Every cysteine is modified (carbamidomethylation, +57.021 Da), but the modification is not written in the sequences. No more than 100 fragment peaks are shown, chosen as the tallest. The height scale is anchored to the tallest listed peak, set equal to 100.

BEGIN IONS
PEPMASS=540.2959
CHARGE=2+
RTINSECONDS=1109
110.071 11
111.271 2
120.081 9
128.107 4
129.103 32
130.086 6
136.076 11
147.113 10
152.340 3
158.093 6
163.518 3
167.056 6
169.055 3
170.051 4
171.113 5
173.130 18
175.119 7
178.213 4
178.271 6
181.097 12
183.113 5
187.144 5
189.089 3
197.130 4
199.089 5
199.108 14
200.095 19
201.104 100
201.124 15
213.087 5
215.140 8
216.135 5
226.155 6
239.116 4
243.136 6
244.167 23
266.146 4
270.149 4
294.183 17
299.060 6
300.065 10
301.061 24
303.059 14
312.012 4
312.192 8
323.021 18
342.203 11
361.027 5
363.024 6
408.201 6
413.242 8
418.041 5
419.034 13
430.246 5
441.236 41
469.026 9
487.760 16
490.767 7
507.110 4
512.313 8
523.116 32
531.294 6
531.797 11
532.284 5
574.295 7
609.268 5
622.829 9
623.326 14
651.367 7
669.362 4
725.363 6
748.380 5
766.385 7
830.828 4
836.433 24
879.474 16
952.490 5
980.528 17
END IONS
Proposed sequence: VTLDWAKPK with a sodium ion in place of a proton (+21.982 Da); the site is not settled [0.90]
Neutral mass: 1078.577 Da
Annotation:
129.10: y1-H2O
130.09: y1-NH3
147.11: y1
173.13: a2
183.11: b2-H2O
201.12: b2
226.16: y2-H2O
244.17: y2
490.77: y8²⁺
531.29: precursor-H2O²⁺
748.38: y6-H2O
766.39: y6
836.43: b7
879.47: y7
980.53: y8

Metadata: Taxonomy: Homo sapiens. Conditions of this sample: material: BCL6 immunocomplex gel band; extract: BCL6 immunoprecipitation, in-gel trypsin digest; treatment: bait: BCL6. Enzymatic digestion was performed using trypsin. Spectra were acquired by HCD fragmentation; the instrument was Orbitrap Fusion Lumos.